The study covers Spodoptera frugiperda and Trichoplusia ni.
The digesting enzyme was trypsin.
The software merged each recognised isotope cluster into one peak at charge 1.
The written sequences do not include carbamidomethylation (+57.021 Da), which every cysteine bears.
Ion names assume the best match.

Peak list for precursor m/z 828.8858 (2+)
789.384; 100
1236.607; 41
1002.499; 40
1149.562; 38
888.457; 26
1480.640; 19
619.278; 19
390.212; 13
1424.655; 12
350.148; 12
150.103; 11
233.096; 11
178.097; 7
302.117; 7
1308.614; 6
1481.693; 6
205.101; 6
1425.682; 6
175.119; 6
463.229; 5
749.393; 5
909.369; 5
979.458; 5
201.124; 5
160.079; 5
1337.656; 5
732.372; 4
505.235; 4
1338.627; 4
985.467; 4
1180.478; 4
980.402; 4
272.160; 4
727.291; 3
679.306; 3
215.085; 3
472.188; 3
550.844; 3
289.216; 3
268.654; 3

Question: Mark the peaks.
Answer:
y1 175.119
y3 390.212
y4 505.235
y5 619.278
y6 732.372
y7 789.384
y8 888.457
y9 1002.499
y10 1149.562
y11 1236.607
y12 1337.656
y13 1424.655
b2 233.096
y9-NH3 985.467
b2-H2O 215.085
b3-H2O 302.117
a2 205.101

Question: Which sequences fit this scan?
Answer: MTSTSFNVGLNDNTR (prob. 0.99)

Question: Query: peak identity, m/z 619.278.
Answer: m/z 619.278 is assigned as y5, that is, the last 5 residues (NDNTR), charge 1+.